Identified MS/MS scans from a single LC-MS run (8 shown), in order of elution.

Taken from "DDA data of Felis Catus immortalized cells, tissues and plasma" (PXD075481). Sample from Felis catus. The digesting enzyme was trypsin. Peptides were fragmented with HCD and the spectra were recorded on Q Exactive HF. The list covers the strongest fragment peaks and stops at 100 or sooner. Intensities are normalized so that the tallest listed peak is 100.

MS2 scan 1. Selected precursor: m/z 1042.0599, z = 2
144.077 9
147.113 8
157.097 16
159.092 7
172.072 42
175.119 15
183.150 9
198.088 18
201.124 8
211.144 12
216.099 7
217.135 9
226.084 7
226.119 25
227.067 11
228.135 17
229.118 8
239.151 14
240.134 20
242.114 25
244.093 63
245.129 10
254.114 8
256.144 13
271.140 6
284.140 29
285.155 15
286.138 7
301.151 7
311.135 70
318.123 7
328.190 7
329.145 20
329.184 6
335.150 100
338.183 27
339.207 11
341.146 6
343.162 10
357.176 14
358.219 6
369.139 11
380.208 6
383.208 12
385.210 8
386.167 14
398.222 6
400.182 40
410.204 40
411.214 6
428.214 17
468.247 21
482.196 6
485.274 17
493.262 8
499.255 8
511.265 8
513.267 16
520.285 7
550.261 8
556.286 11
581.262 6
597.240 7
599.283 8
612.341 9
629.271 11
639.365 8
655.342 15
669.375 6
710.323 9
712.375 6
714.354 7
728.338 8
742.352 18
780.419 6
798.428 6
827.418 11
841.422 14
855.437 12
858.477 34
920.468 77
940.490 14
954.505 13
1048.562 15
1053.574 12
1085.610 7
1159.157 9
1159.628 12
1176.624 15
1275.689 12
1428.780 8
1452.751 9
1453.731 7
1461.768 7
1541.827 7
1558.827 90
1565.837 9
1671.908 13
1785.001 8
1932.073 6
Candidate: [+42.0106]-AQSVNITELNLPQLEMLK
ID confidence: 90%
Bonds covered: 8 of 17
Annotation: 147.113: y1 +K, 520.285: y4 +EML, 858.477: y7 +PQL, 1085.610: y9 +NL, 1428.780: y12 +TEL, 242.114: b2 +[+42.0106]-AQ, 329.145: b3 +S, 428.214: b4 +V, 655.342: b6 +NI, 311.135: b3-H2O, 410.204: b4-H2O, 301.151: a3

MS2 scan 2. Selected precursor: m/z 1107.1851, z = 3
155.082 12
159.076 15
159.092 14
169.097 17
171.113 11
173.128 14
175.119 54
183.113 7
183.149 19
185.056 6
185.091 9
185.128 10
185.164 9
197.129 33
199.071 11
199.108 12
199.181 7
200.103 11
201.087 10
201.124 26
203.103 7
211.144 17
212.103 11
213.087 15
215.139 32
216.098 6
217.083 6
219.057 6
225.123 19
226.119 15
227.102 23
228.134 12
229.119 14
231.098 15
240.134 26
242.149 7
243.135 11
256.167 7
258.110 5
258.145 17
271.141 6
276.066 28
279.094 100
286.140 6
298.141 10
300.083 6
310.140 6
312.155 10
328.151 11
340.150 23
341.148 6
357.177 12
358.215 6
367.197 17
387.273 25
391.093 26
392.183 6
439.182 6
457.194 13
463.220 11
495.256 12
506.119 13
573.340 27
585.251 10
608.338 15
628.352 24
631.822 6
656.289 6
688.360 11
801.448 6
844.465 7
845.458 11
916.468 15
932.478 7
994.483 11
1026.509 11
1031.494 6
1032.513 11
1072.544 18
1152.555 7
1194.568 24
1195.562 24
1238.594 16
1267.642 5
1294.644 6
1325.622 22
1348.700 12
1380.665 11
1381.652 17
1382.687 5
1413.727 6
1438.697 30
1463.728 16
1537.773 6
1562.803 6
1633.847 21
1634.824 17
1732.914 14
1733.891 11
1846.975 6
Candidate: ELDC[+57.0215]DDPETEQAALVAVDYINNHVLQGYK
ID confidence: 90%
Bonds covered: 11 of 28
Annotation: 367.197: y3 +GYK, 495.256: y4 +Q, 608.338: y5 +L, 844.465: y7 +HV, 1072.544: y9 +NN, 1348.700: y11 +YI, 1463.728: y12 +D, 1562.803: y13 +V, 1633.847: y14 +A, 1732.914: y15 +V, 243.135: b2 +EL, 225.123: b2-H2O, 340.150: b3-H2O, 215.139: a2

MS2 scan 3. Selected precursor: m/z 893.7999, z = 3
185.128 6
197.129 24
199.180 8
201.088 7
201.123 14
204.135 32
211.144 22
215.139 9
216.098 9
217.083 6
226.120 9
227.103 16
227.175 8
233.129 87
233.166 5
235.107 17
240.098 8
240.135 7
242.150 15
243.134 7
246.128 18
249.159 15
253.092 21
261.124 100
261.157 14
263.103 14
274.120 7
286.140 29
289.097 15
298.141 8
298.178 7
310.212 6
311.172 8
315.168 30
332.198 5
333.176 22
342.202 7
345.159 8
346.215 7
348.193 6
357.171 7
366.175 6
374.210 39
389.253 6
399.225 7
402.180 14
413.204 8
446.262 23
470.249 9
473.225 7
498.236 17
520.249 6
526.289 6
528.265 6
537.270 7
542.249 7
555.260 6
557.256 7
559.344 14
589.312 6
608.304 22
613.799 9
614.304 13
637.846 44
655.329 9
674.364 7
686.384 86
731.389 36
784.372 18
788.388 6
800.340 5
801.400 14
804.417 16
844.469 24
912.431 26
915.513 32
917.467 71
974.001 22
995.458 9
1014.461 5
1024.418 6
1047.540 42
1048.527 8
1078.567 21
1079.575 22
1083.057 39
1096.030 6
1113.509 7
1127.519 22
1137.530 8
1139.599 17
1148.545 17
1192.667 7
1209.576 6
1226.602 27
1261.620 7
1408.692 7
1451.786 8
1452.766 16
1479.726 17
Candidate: LGAC[+57.0215]LAFLPEAFDFVARDPAETLR
ID confidence: 90%
Bonds covered: 11 of 23
Annotation: 389.253: y3 +TLR, 686.384: y6 +PAE, 801.400: y7 +D, 637.846: y11^2, 804.417: y14^2 +AFD, 917.467: y16^2 +PE, 974.001: y17^2 +L, 1047.540: y18^2 +F, 1083.057: y19^2 +A, 1139.599: y20^2 +L, 242.150: b3 +LGA, 402.180: b4 +C[+57.0215], 784.372: y7-NH3, 470.249: y8-H2O^2, 289.097: internal GAC[+57.0215], 298.141: internal PEA, 332.198: internal LAF, 345.159: internal AC[+57.0215]L

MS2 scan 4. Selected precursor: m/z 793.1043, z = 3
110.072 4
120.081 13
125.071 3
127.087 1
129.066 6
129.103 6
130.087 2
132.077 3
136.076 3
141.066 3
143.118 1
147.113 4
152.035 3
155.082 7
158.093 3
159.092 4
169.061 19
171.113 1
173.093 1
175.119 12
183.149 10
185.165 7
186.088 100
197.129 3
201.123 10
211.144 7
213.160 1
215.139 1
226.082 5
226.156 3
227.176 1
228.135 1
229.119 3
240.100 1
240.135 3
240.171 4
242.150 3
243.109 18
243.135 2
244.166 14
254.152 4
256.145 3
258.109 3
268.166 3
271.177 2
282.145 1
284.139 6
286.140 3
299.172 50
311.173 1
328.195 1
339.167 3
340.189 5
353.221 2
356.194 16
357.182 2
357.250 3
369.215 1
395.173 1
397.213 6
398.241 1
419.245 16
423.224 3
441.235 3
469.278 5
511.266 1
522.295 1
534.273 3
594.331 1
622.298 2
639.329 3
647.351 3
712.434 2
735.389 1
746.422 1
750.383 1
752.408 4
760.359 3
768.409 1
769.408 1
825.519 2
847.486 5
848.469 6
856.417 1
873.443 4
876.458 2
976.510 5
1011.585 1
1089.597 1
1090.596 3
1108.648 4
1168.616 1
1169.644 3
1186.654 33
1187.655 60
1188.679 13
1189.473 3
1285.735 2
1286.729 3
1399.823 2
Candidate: NQLIEQFPGIEPWLNQILPK
ID confidence: 99%
Bonds covered: 10 of 19
Annotation: 147.113: y1 +K, 244.166: y2 +P, 357.250: y3 +L, 712.434: y6 +NQI, 825.519: y7 +L, 1108.648: y9 +PW, 243.109: b2 +NQ, 356.194: b3 +L, 469.278: b4 +I, 873.443: b7 +EQF, 129.103: y1-H2O, 130.087: y1-NH3, 226.156: y2-H2O, 226.082: b2-NH3, 339.167: b3-NH3, 856.417: b7-NH3, 328.195: a3, 120.081: immonium F, 159.092: immonium W
Further peaks fit a co-eluting peptide: GQLVPLETVLDMLR, 2+, precursor 792.44. Ions: 175.119: y1, 186.088: b2, 299.172: b3, 398.241: b4, 419.245: y3, 534.273: y4, 647.351: y5, 746.422: y6, 976.510: y8, 1089.597: y9, 1186.654: y10

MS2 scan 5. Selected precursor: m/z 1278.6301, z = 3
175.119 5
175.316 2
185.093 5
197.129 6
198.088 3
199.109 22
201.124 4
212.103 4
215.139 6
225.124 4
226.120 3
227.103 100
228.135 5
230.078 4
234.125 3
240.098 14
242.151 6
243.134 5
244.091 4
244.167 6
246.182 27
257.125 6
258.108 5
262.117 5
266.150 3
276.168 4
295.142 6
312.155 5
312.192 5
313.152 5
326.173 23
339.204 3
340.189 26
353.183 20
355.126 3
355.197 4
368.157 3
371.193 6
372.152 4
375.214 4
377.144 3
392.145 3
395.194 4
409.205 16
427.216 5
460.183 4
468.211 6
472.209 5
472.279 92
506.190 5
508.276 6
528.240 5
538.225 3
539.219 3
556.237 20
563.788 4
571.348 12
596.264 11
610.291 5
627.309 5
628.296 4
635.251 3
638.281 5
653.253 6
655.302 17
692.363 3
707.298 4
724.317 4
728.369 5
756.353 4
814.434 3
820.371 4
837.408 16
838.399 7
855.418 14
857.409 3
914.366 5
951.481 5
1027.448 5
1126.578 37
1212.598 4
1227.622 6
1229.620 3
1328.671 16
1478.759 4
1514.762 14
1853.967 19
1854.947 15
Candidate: ELQQENIINFFEDNFVPEISVTTPSQNEVPEVK
ID confidence: 90%
Bonds covered: 14 of 32
Annotation: 246.182: y2 +VK, 472.279: y4 +PE, 571.348: y5 +V, 814.434: y7 +NE, 1126.578: y10 +PSQ, 563.788: y10^2, 1227.622: y11 +T, 1328.671: y12 +T, 1514.762: y14 +SV, 1853.967: y17 +PEI, 243.134: b2 +EL, 371.193: b3 +Q, 628.296: b5 +QE, 855.418: b7 +NI, 1229.620: b10 +INF, 225.124: b2-H2O, 353.183: b3-H2O, 610.291: b5-H2O, 837.408: b7-H2O, 838.399: b7-NH3, 951.481: b8-NH3, 1212.598: b10-NH3, 215.139: a2, 185.093: internal PS, 197.129: internal VP, 199.109: internal TP, 201.124: internal IS, 227.103: internal PE, 228.135: internal NI, 230.078: internal DN, 234.125: internal NF-CO, 240.098: internal QE-H2O, 242.151: internal LQ, 244.091: internal EN, 257.125: internal QQ, 258.108: internal QE, 262.117: internal NF, 295.142: internal FF, 313.152: internal PSQ, 326.173: internal VPE, 340.189: internal PEI, 372.152: internal QEN, 377.144: internal DNF, 392.145: internal FED, 506.190: internal FEDN, 539.219: internal FFED, 556.237: internal PSQNE, 655.302: internal PSQNEV

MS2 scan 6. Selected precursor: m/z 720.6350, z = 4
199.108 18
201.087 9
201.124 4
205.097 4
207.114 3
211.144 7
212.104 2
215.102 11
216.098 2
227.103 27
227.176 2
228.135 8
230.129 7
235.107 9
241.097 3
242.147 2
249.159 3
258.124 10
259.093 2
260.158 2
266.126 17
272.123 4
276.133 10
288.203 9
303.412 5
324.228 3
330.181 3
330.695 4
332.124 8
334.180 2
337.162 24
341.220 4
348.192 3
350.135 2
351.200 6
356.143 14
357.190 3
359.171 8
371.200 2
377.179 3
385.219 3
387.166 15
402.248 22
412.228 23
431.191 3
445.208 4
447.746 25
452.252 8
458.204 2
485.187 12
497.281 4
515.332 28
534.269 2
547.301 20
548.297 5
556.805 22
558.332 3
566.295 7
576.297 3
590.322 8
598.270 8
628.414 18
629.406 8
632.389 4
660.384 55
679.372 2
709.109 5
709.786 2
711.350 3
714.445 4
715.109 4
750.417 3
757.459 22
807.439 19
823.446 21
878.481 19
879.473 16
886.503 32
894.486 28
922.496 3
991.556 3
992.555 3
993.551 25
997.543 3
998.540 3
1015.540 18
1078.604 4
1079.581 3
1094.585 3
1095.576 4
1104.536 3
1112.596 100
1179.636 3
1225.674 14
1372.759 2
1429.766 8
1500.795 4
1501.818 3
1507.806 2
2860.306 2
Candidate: GHAAPILYAVWAEAGFLPEEELLNLR
ID confidence: 99%
Bonds covered: 20 of 25
Annotation: 288.203: y2 +LR, 402.248: y3 +N, 515.332: y4 +L, 628.414: y5 +L, 757.459: y6 +E, 886.503: y7 +E, 1015.540: y8 +E, 1112.596: y9 +P, 556.805: y9^2, 1225.674: y10 +L, 1372.759: y11 +F, 1429.766: y12 +G, 1500.795: y13 +A, 266.126: b3 +GHA, 337.162: b4 +A, 547.301: b6 +PI, 660.384: b7 +L, 330.695: b7^2, 823.446: b8 +Y, 412.228: b8^2, 894.486: b9 +A, 447.746: b9^2, 993.551: b10 +V, 497.281: b10^2, 1179.636: b11 +W, 590.322: b11^2, 385.219: y3-NH3, 997.543: y8-H2O, 1094.585: y9-H2O, 1095.576: y9-NH3, 548.297: y9-NH3^2, 632.389: a7, 199.108: internal PE-CO, 201.087: internal AE, 205.097: internal GF, 207.114: internal YA-CO, 211.144: internal PI, 227.103: internal PE, 227.176: internal IL, 228.135: internal LN, 230.129: internal WA-CO, 235.107: internal YA, 258.124: internal WA, 259.093: internal EE, 272.123: internal AEA, 276.133: internal AGF, 324.228: internal PIL, 334.180: internal YAV, 341.220: internal LLN, 348.192: internal LYA, 357.190: internal AVW, 387.166: internal WAE, 458.204: internal WAEA, 485.187: internal PEEE, 558.332: internal PILYA, 598.270: internal PEEEL, 998.540: y8-H2O M+1

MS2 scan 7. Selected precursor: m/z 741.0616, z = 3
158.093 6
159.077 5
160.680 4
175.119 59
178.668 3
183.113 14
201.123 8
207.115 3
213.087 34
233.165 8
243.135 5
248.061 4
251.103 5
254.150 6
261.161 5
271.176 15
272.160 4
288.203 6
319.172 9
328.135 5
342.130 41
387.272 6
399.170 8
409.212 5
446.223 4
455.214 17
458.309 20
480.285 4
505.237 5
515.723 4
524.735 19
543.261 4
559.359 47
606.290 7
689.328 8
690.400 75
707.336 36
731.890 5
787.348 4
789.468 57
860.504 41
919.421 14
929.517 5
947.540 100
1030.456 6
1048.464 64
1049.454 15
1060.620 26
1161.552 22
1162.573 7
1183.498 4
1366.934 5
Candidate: GGFKDTTPDELLSAVMTAVLR
ID confidence: 99%
Bonds covered: 15 of 20
Annotation: 175.119: y1 +R, 288.203: y2 +L, 387.272: y3 +V, 458.309: y4 +A, 559.359: y5 +T, 690.400: y6 +M, 789.468: y7 +V, 860.504: y8 +A, 947.540: y9 +S, 1060.620: y10 +L, 505.237: b5, 606.290: b6 +T, 707.336: b7 +T, 919.421: b9 +PD, 1048.464: b10 +E, 524.735: b10^2, 1161.552: b11 +L, 158.093: y1-NH3, 271.176: y2-NH3, 929.517: y9-H2O, 689.328: b7-H2O, 1030.456: b10-H2O, 515.723: b10-H2O^2, 159.077: internal SA, 183.113: internal LS-H2O, 201.123: internal LS, 213.087: internal PD, 243.135: internal EL, 254.150: internal LSA-H2O, 272.160: internal LSA, 342.130: internal PDE, 446.223: internal KDTT, 455.214: internal PDEL

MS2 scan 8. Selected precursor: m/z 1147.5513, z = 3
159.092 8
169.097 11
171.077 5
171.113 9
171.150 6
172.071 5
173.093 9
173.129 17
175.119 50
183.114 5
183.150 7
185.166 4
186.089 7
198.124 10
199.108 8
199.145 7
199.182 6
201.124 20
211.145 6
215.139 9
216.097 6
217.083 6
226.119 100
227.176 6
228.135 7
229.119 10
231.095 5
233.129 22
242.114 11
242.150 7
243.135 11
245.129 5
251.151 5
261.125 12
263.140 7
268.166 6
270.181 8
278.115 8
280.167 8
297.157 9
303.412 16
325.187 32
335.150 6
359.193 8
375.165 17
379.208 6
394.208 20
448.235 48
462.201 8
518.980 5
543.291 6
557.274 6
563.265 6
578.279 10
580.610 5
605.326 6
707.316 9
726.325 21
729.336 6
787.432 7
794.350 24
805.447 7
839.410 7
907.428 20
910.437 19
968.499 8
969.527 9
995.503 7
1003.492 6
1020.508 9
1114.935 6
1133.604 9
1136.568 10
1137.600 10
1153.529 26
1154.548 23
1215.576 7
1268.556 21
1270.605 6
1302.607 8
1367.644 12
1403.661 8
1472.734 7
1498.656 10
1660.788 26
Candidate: VYSGENIFC[+57.0215]PQENTEEALLLLLISESMANR
ID confidence: 90%
Bonds covered: 10 of 29
Annotation: 175.119: y1 +R, 578.279: y5, 707.316: y6 +E, 794.350: y7 +S, 907.428: y8 +I, 1020.508: y9 +L, 1133.604: y10 +L, 1137.600: y20^2, 263.140: b2 +VY, 910.437: b8, 1003.492: y9-NH3, 245.129: b2-H2O